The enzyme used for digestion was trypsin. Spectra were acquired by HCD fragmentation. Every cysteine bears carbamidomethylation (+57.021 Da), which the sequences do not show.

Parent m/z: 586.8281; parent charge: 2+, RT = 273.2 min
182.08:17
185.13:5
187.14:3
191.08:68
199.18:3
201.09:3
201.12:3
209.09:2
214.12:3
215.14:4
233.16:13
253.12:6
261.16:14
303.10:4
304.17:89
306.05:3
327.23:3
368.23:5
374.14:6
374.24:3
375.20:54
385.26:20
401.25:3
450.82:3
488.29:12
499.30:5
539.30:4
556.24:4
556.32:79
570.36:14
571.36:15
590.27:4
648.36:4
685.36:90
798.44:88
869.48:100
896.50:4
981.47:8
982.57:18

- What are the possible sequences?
  [+43.0058]-FLALEGNPLR (confidence 99%)

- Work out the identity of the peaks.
  m/z 869.48: y8
m/z 685.36: y6
m/z 304.17: b2
m/z 798.44: y7
m/z 556.32: y5
m/z 191.08: b1
m/z 375.20: b3
m/z 385.26: y3
m/z 982.57: y9
m/z 488.29: b4
m/z 499.30: y4
m/z 368.23: y3-NH3
m/z 185.13: internal LA